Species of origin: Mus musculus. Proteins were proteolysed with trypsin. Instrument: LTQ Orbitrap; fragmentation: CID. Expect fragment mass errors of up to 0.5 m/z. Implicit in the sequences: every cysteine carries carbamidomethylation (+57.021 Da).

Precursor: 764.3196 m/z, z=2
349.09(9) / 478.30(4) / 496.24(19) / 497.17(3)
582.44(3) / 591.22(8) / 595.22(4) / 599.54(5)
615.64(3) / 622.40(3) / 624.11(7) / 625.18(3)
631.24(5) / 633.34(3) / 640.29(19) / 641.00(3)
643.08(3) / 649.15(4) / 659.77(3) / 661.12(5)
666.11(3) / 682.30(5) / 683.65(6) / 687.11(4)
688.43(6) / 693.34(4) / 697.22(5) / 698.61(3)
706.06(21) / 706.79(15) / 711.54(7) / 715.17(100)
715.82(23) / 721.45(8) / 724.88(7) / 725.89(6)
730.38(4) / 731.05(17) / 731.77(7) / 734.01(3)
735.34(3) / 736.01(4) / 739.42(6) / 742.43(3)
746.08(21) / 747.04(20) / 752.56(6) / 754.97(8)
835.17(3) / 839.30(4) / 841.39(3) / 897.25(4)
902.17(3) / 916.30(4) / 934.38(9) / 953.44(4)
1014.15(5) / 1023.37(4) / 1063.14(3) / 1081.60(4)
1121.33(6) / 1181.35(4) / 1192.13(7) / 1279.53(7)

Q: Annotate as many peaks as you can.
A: y3 at 349.09, y4 at 496.24, y4 M+1 at 497.17, y12-98^2 at 591.22, y5 at 595.22, b6 at 631.24, y12^2 at 640.29, b7-98 at 661.12, y6 at 682.30, precursor-98^2 at 715.17, b9-98 at 835.17, y8 at 897.25, b9-17 at 916.30, b10-98 at 934.38, y10-98 at 1023.37, b11-98 at 1081.60, y10 at 1121.33, y12-98 at 1181.35, y12 at 1279.53

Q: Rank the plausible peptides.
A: TFSAGS[Phospho]QSSVFSDK
Assignment confidence: 90%
Runners-up: n/a

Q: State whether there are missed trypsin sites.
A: No missed cleavages.

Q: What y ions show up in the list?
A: y3, y4, y5, y6, y8, y10 and y12.

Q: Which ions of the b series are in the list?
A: b6.

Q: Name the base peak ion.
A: The peak at m/z 715.17 belongs to precursor-98^2, i.e. the whole peptide after loss of phosphoric acid.